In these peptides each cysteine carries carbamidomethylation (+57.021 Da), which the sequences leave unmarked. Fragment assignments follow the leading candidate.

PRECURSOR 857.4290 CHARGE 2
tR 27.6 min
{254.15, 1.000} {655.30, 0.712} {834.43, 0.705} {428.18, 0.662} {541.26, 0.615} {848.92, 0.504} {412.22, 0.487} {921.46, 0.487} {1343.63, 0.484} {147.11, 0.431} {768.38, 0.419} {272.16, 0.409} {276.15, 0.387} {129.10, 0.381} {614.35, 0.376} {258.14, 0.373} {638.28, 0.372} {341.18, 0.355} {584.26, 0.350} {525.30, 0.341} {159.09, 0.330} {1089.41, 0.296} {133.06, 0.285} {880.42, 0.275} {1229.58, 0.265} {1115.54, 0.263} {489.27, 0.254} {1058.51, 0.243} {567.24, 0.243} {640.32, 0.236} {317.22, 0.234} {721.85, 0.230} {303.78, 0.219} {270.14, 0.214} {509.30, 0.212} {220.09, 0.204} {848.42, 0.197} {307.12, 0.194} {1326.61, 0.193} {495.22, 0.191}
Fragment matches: y1 +K 147.11, y2 +E 276.15, y4 +NV 489.27, y7 +PTF 834.43, y8 +S 921.46, y9 +H 1058.51, y10 +G 1115.54, y11 +N 1229.58, y12 +N 1343.63, y13^2 +V 721.85, b3 +GTL 272.16, b9 880.42, y1-18 129.10, y2-18 258.14, y12-17 1326.61, b3-18 254.15, precursor-18^2 848.42, precursor-17^2 848.92
Shortlist:
#1 GTLVNNGHSPTFNVEK | 0.99
Modified residues: none; Precursor error: -2.8 ppm; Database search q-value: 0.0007; From protein: Carbonic anhydrase (LOC116306277, A0A6P8IXM9); Neutral mass: 1712.843 Da; Residues the ladder does not order: G1-L3, P10-F12, N13-V14

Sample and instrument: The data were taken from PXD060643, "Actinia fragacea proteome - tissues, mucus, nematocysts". The origin of the sample is Actinia fragacea. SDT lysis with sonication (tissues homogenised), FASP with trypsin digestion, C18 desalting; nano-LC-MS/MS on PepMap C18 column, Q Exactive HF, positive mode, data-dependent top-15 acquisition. Conditions of this sample: extract: SDT buffer protein extract, trypsin digest. Digestion: trypsin. Precursors were fragmented using HCD; instrument: Q Exactive HF.